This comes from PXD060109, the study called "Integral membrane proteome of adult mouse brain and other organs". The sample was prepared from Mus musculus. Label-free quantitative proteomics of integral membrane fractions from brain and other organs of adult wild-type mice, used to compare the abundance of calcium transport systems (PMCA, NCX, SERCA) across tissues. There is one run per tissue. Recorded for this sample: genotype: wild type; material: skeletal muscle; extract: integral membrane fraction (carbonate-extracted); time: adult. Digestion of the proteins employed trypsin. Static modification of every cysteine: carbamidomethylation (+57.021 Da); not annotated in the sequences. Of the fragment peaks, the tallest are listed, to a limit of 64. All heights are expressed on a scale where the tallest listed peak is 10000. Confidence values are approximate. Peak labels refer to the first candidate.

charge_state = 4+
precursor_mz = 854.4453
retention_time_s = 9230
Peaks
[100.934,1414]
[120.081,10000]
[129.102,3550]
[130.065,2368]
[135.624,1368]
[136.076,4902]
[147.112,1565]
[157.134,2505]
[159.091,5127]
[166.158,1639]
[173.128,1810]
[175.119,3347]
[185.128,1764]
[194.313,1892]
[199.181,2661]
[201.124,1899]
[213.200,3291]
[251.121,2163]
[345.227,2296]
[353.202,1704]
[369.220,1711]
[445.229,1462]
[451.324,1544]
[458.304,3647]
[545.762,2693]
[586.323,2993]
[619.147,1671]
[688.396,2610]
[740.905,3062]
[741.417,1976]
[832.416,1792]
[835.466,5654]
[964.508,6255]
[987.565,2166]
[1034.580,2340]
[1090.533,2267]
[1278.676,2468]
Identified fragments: {"y_1 +R": 175.12, "y_3 +VA": 345.23, "y_4 +L": 458.30, "y_6 +TE": 688.40, "y_7 +F": 835.47, "y_8 +E": 964.51, "y_11 +NSL": 1278.68, "b_2 +AL": 185.13, "b_10": 1090.53, "a_2": 157.13, "int(SL-28)": 173.13, "int(SL)": 201.12, "imm(F)": 120.08, "imm(Y)": 136.08, "imm(W)": 159.09}
Leading candidate: ALCGAVNFWAIIMYNLVSLNSLEFTELVAR - 0.90
Formula: C157H244N38O43S2 | Calculated mass: 3413.7516 Da | Intensity explained: 55% | Bonds covered: 9 of 29 | Taxon: Mus musculus | Residues the ladder does not order: A1-L2, C3-A10, I11-L19, N20-L22, T25-E26, V28-A29